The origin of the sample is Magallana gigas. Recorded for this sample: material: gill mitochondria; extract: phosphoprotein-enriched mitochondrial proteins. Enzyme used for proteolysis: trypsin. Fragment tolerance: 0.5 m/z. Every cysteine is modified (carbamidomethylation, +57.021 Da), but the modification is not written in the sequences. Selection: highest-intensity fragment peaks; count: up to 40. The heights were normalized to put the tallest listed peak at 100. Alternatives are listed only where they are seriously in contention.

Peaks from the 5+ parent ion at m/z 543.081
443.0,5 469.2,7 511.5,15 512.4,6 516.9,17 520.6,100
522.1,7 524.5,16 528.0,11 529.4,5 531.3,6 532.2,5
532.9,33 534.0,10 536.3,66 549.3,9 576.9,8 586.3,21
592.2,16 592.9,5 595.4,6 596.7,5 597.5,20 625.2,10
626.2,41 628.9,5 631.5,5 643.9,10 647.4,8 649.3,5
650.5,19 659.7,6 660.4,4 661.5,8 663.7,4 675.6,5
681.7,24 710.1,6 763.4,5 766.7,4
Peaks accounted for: 576.9 = y10++; 511.5 = y13+++ +LEH; 549.3 = y14+++ +L; 592.2 = y15+++ +E; 625.2 = y16+++ +V; 647.4 = b12++; 520.6 = b14+++ +EH
Best match: NPDSRPTAVELLEHPFIAGYDNKK, 0.90
Modified residues: none
Cleavages seen: 6 of 23
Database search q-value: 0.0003